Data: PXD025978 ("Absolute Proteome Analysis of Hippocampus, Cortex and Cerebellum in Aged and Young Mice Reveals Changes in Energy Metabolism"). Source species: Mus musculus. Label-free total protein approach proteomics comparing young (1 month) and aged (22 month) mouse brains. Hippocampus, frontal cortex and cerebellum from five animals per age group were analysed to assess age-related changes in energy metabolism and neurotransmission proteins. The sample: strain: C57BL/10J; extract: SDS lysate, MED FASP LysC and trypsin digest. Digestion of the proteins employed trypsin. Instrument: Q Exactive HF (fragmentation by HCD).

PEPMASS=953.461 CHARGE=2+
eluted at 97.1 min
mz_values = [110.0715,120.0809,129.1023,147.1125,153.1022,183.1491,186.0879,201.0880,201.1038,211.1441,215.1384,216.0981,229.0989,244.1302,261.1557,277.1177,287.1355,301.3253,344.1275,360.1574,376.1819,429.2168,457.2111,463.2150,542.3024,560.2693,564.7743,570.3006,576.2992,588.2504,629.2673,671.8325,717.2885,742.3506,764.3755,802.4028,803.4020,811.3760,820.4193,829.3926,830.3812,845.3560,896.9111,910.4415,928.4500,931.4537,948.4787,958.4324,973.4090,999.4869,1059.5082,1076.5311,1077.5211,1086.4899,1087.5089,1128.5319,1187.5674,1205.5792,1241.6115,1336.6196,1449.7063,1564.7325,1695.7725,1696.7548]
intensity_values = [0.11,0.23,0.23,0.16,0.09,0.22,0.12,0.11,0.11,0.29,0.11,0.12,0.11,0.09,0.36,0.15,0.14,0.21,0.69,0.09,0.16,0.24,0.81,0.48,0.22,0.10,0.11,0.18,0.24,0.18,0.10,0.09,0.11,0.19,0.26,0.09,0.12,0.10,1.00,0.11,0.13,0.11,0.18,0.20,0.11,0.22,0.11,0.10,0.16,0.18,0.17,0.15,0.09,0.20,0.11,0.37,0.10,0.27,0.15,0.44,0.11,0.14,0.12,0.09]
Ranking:
- IPMDIMEQQPFLSDNK, 0.99
Elemental formula: C83H132N20O27S2
Theoretical neutral mass: 1904.9012 Da
Matched intensity: 69%
Bonds covered: 14 of 15
Protein's organism: Mus musculus
Order taken from the database: P10-F11
Annotated peaks:
147.1125: y1
261.1557: y2
376.1819: y3
463.2150: y4
576.2992: y5
820.4193: y7
948.4787: y8
1076.5311: y9
1205.5792: y10
1336.6196: y11
1449.7063: y12
1564.7325: y13
1695.7725: y14
896.9111: y15^2
211.1441: b2
457.2111: b4
570.3006: b5
830.3812: b7
958.4324: b8
1086.4899: b9
129.1023: y1-H2O
244.1302: y2-NH3
802.4028: y7-H2O
931.4537: y8-NH3
1059.5082: y9-NH3
1187.5674: y10-H2O
183.1491: a2
429.2168: a4
542.3024: a5
201.1038: internal PM-CO
229.0989: internal PM
344.1275: internal PMD
360.1574: internal MDI
560.2693: internal PFLSD
588.2504: internal PMDIM
120.0809: imm F